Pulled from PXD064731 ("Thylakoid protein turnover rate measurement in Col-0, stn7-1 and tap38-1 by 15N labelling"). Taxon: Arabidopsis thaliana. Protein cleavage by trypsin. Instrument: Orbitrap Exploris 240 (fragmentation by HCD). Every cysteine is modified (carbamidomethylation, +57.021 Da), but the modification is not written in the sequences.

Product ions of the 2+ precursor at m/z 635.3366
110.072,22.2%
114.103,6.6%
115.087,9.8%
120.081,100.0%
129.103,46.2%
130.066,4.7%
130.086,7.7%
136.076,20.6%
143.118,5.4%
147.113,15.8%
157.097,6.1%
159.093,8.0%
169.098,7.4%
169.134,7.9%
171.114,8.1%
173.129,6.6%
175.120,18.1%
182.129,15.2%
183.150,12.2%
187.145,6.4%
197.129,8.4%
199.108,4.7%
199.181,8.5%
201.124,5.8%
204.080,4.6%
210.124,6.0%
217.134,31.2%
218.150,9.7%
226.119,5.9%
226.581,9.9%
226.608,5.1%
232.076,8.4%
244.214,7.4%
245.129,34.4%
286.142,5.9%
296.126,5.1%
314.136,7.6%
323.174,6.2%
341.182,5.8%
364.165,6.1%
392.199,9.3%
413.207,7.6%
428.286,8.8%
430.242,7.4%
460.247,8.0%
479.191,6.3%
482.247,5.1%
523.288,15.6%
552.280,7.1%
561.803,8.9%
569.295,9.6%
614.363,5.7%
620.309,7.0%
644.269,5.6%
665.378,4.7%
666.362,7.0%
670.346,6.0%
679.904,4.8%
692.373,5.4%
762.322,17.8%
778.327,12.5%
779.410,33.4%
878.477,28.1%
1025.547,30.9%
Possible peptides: {"FPFVSEFLQR": "99%"}
Mods: none
Molecular formula: C62H88N14O15
Mass error: +2.6 ppm
Share of listed intensity explained: 38%
Cleavages seen: 6 of 9
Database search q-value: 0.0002
Neutral mass: 1268.659 Da
Fragment matches: Imm-F at 120.081, y1 at 175.120, a2 at 217.134, b2 at 245.129, b3 at 392.199, y9++ at 561.803, y5 at 692.373, y6 at 779.410, y7 at 878.477, y8 at 1025.547